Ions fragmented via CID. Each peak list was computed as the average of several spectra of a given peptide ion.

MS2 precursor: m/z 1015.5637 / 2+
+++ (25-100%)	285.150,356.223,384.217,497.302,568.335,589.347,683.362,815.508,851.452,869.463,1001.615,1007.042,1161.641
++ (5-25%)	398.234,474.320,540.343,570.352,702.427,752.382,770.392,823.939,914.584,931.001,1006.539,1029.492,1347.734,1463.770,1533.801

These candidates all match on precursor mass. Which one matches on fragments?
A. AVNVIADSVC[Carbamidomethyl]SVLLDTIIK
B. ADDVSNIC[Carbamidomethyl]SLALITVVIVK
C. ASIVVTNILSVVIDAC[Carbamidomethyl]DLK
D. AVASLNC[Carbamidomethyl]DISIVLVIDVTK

A fits best.

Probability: 0.99
Assignments: y4 at 474.320, y5 at 589.347, y6 at 702.427, y7 at 815.508, y8 at 914.584, y9 at 1001.615, y10 at 1161.641, y12 at 1347.734, y14 at 1533.801, y15^2 at 823.939, b3 at 285.150, b4 at 384.217, b5 at 497.302, b6 at 568.335, b7 at 683.362, b8 at 770.392, b9 at 869.463, b10 at 1029.492, b8-18 at 752.382, b9-18 at 851.452, a4 at 356.223, a6 at 540.343, precursor-18^2 at 1006.539, precursor-17^2 at 1007.042, internal NVIA at 398.234